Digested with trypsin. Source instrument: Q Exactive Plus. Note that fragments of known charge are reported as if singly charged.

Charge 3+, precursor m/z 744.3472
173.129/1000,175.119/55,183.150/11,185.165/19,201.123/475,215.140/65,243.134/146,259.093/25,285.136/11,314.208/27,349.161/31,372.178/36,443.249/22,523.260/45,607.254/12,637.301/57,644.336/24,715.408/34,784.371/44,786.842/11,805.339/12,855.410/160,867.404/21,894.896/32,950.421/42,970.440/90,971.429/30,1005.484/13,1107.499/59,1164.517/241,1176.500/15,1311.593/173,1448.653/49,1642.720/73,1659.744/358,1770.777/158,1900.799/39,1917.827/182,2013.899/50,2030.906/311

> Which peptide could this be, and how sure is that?
TVIEEPNHFGHDAFNSFNR (0.99)

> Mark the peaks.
{"175.119": "y1", "523.260": "y4", "637.301": "y5", "784.371": "y6", "855.410": "y7", "970.440": "y8", "1107.499": "y9", "1164.517": "y10", "1311.593": "y11", "1448.653": "y12", "1659.744": "y14", "894.896": "y15++", "1917.827": "y16", "2030.906": "y17", "201.123": "b2", "314.208": "b3", "443.249": "b4", "1642.720": "y14-NH3", "1770.777": "y15-H2O", "1900.799": "y16-NH3", "950.421": "y16-H2O++", "2013.899": "y17-NH3", "173.129": "a2", "215.140": "int(IE-CO)", "243.134": "int(IE)", "259.093": "int(EE)", "285.136": "int(HF)", "349.161": "int(PNH)", "372.178": "int(IEE)"}

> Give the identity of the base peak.
You are looking at a2 at m/z 173.129, which corresponds to the first 2 residues (TV), charge 1+, minus CO.

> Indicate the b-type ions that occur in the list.
b2, b3 and b4.

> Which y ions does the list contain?
y1, y4, y5, y6, y7, y8, y9, y10, y11, y12, y14, y15, y16 and y17.